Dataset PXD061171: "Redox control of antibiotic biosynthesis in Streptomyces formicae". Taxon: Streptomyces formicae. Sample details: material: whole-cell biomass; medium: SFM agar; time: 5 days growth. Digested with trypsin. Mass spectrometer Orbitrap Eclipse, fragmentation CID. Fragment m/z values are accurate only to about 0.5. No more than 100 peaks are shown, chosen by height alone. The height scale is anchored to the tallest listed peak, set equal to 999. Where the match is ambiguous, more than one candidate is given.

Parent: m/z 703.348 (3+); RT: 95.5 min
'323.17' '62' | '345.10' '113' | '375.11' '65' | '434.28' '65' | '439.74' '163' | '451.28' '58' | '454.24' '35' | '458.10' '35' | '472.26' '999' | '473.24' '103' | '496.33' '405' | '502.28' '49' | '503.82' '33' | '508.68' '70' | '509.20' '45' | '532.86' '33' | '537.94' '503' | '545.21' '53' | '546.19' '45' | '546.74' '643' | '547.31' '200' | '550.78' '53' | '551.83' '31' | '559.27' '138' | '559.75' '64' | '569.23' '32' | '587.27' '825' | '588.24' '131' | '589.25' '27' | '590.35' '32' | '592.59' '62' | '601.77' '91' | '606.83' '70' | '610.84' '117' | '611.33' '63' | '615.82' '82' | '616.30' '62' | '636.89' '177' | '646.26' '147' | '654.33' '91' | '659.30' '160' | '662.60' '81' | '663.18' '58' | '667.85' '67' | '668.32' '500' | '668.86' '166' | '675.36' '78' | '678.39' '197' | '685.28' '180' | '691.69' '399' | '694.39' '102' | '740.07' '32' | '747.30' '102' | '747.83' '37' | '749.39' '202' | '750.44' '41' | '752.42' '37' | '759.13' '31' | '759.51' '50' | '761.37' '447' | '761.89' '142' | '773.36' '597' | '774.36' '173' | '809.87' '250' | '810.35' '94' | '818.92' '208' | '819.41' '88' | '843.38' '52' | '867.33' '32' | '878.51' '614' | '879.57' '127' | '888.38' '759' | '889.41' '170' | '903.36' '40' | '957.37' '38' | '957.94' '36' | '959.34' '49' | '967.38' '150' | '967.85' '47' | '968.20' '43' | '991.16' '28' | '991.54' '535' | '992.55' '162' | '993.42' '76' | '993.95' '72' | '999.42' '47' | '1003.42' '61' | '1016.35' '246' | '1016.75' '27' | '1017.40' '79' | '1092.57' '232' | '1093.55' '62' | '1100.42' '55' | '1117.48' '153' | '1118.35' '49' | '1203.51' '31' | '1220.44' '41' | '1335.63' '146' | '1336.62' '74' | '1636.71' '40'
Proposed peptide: (tmtpro)-ELMAELTQDWDPAER (0.99)
Monoisotopic mass: 2107.0217 Da; Explained intensity: 75%; Bonds covered: 13 of 14; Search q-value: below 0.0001; Taxon: Streptomyces formicae; Order taken from the database: A13-E14
Matched peaks: 375.11 is y3; 434.28 is b1; 439.74 is b5^2; 454.24 is y4-H2O; 472.26 is y4; 473.24 is y4 iso1; 496.33 is b6^2; 508.68 is y8^2; 537.94 is b7-H2O^2; 546.74 is b7^2; 547.31 is b2; 559.27 is y9^2; 569.23 is y5-H2O; 587.27 is y5; 588.24 is y5 iso1; 601.77 is b8-H2O^2; 606.83 is y10-H2O^2; 610.84 is b8^2; 615.82 is y10^2; 659.30 is b9-H2O^2; 668.32 is b9^2; 678.39 is b3; 749.39 is b4; 750.44 is b4 iso1; 752.42 is b10-H2O^2; 761.37 is b10^2; 773.36 is y6; 774.36 is y6 iso1; 809.87 is b11-H2O^2; 818.92 is b11^2; 878.51 is b5; 879.57 is b5 iso1; 888.38 is y7; 889.41 is y7 iso1; 967.38 is b14^2; 991.54 is b6; 992.55 is b6 iso1; 999.42 is y8-NH3; 1016.35 is y8; 1092.57 is b7; 1093.55 is b7 iso1; 1100.42 is y9-NH3; 1117.48 is y9; 1118.35 is y9 iso1; 1335.63 is b9; 1336.62 is b9 iso1; 1636.71 is b11